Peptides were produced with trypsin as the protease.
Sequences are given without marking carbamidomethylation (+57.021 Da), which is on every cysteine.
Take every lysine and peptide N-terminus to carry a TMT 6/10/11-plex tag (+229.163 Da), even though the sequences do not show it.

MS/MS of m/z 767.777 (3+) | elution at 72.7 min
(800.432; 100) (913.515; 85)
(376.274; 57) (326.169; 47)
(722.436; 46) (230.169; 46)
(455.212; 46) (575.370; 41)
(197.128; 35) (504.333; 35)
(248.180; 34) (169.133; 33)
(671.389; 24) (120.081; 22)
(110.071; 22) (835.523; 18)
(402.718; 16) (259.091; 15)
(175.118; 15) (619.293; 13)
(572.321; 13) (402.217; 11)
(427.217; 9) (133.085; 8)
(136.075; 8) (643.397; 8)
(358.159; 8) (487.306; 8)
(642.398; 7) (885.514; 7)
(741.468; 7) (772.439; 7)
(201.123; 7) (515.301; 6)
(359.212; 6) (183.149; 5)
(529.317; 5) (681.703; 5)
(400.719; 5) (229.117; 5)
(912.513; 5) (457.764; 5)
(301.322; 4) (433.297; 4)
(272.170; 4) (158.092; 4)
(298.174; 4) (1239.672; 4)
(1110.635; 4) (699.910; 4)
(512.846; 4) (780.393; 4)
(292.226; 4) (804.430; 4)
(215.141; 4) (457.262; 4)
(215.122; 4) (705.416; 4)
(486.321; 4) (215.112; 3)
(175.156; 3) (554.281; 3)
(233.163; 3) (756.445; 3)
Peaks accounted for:
376.27  y1 +K
504.33  y2 +Q
575.37  y3 +A
722.44  y4 +F
835.52  y5 +I
402.22  b2 +GD
515.30  b3 +L
572.32  b4 +G
671.39  b5 +V
800.43  b6 +E
913.52  b7 +I
486.32  y2-H2O
705.42  y4-NH3
487.31  a3
643.40  a5
772.44  a6
169.13  PV-CO internal
197.13  PV internal
201.12  DL-CO internal
229.12  DL internal
259.09  EE internal
326.17  PVE internal
358.16  VEE internal
455.21  PVEE internal
554.28  PVEEV internal
120.08  imm(F)
230.17  cleaved tag
Leading candidate: GDLGVEIPVEEVIFAQK
Match probability: 99%
Alternatives: none in contention
PTMs: only the fixed ones; Elemental formula: C100[13C]8H175N21[15N]2O31; Explained intensity: 74%; Precursor neutral mass: 2300.309 Da; Order taken from the database: G1-D2, P8-V12